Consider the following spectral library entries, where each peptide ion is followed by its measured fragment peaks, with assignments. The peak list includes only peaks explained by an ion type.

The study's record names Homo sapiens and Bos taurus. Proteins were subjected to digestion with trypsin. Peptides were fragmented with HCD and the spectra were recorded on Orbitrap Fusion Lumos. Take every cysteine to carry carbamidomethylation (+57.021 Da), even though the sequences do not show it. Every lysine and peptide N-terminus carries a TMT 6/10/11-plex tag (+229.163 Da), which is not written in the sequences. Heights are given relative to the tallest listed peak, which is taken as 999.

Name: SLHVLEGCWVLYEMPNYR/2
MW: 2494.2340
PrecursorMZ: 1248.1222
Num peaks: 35
110.071 105 immonium H
136.075 62 immonium Y
159.091 66 immonium W
175.118 187 y1
209.139 111 internal-HV-CO
212.103 151 internal-PN
230.170 417 tag ion
237.134 73 internal-HV
251.150 53 internal-LH
289.207 204 a1
317.202 728 b1
321.155 57 y2-NH3
338.182 93 y2
350.218 77 internal-LHV
375.166 82 internal-PNY
402.291 262 a2
412.276 78 b2-H2O
430.285 659 b2
435.198 120 y3-NH3
532.250 182 y4-NH3
539.350 403 a3
549.277 253 y4
567.345 999 b3
638.417 165 a4
666.413 402 b4
680.317 358 y5
779.496 150 b5
809.360 77 y6
908.538 152 b6
965.561 75 b7
972.423 69 y7
1085.508 135 y8
1311.668 45 b9
1587.704 107 y12
1829.826 89 y14
Estimated probability: 99%

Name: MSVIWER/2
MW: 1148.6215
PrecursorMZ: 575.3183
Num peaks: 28
158.092 73 y1-NH3
159.091 308 immonium W
175.119 601 y1
230.170 514 tag ion
287.135 110 y2-NH3
288.134 36 internal-WE-CO
300.192 32 internal-SVI
304.162 58 y2
316.129 83 internal-WE
333.216 135 a1
361.211 189 b1
420.248 54 a2
430.232 34 b2-H2O
448.243 352 b2
473.214 192 y3-NH3
490.241 92 y3
519.316 201 a3
529.301 82 b3-H2O
547.311 883 b3
603.325 105 y4
632.400 122 a4
660.395 999 b4
702.393 69 y5
789.425 308 y6
818.477 81 a5
846.471 144 b5
947.521 40 a6
975.517 123 b6
Estimated probability: 99%

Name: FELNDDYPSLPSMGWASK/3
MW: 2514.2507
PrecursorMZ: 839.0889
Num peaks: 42
136.075 245 immonium Y
157.097 83 internal-PS-CO
159.091 88 immonium W
167.081 219 internal-PS-H2O
185.092 156 internal-PS
216.113 30 internal-GW-CO
230.170 193 tag ion
244.107 26 internal-GW
373.154 53 internal-PSMG
376.275 209 y1
377.238 67 b1
463.307 473 y2
478.286 25 a2
506.280 198 b2
534.344 449 y3
546.788 33 y8(2+)
619.364 131 b3
630.270 24 internal-PSMGWA
720.423 182 y4
733.408 70 b4
777.444 338 y5
848.434 177 b5
908.483 96 y6
945.448 51 b6-H2O
946.436 41 b6-NH3
963.460 999 b6
995.514 102 y7
1074.558 50 y8-H2O
1092.569 359 y8
1093.571 376 y8+i
1098.526 71 a7
1099.531 93 a7+i
1126.523 429 b7
1127.526 431 b7+i
1223.575 25 b8
1282.617 26 a9
1283.616 31 a9+i
1292.599 99 b9-H2O
1310.609 77 b9
1311.612 98 b9+i
1405.679 25 b10-H2O
1406.683 39 b10-H2O+i
Estimated probability: 99%

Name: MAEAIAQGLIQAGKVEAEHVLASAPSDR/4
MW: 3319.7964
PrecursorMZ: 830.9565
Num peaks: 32
110.071 442 immonium H
175.119 416 y1
186.087 95 internal-QG
200.103 122 internal-AQ
209.139 150 internal-HV-CO
230.170 198 tag ion
237.134 110 internal-HV
242.150 77 internal-IQ
257.124 161 internal-AQG
267.109 66 internal-EH
457.204 119 y4-NH3
474.230 228 y4
545.268 62 y5
561.291 236 b3
632.299 374 y6
632.327 798 b4
643.399 72 internal-GKVE
703.336 628 y7
717.414 101 a5
745.411 695 b5
816.420 999 y8
816.452 370 b6
915.489 471 y9
944.505 207 b7
983.529 216 y17(2+)
1001.527 596 b8
1039.051 81 y18-NH3(2+)
1039.553 164 y18-NH3(2+)+i
1047.560 114 y18(2+)
1048.061 268 y18(2+)+i
1052.547 137 y10
1114.611 344 b9
Estimated probability: 99%